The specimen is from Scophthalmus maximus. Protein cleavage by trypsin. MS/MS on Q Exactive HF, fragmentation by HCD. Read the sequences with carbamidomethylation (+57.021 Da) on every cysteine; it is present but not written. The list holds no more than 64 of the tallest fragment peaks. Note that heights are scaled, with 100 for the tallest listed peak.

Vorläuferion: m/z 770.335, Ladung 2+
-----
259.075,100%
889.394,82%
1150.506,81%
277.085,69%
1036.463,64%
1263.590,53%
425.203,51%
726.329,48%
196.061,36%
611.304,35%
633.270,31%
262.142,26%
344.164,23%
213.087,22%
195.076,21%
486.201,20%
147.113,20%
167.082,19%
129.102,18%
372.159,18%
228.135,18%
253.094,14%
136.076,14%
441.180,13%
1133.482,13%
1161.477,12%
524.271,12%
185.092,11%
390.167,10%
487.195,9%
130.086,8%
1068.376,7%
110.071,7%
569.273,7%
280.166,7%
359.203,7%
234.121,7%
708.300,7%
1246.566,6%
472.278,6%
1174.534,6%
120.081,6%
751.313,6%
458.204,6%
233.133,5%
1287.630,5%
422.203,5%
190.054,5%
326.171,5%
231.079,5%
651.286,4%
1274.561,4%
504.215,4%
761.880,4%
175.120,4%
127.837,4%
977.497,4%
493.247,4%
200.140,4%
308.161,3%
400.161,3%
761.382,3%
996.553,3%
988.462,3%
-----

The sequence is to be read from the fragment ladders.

Precursor: m/z 770.335; charge: 2+; neutral mass: 1538.655 Da.

y ladder as read from the C-terminus, with water plus a proton (19.018) as the base:
y1 147.113: +128.095 = K
y2 262.142: +115.029 = D
y3 425.203: +163.061 = Y
y4 524.271: +99.068 = V
y5 611.304: +87.033 = S
y6 726.329: +115.025 = D
y7 889.394: +163.065 = Y
y8 1036.463: +147.069 = F
y9 1150.506: +114.043 = N
y10 1263.590: +113.084 = L/I
Beyond the last y ion, up to the whole peptide (MH+): 276.07 = tentatively E + M(+15.99), order unknown

In the b series, reading runs from the N-terminus and begins at a proton (1.007):
b2 277.085: +276.078 = tentatively E + M(+15.99), order unknown
b3 390.167: +113.082 = L/I
b4 504.215: +114.048 = N
b5 651.286: +147.071 = F

These singly charged ions give only part of the sequence: (276.078 Da)LNFYDSVYDK. L = Leu or Ile.

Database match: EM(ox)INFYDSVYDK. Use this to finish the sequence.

The gap of 276.078 is EM(ox), calculated 276.078.
Its calculated mass is 1538.660 Da, and the precursor gives 1538.655.

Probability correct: 99%
Peak annotations: 259.075 [b2-18], 889.394 [y7], 1150.506 [y9], 277.085 [b2], 1036.463 [y8], 1263.590 [y10], 425.203 [y3], 726.329 [y6], 611.304 [y5], 633.270 [b5-18], 262.142 [y2], 213.087 [b2-64], 486.201 [b4-18], 147.113 [y1], 129.102 [y1-18], 372.159 [b3-18], 228.135 [internal IN], 136.076 [Imm-Y], 1133.482 [y9-17], 524.271 [y4], 390.167 [b3], 130.086 [y1-17], 1246.566 [y10-17], 120.081 [Imm-F], 326.171 [b3-64], 651.286 [b5], 504.215 [b4], 200.140 [internal IN-28]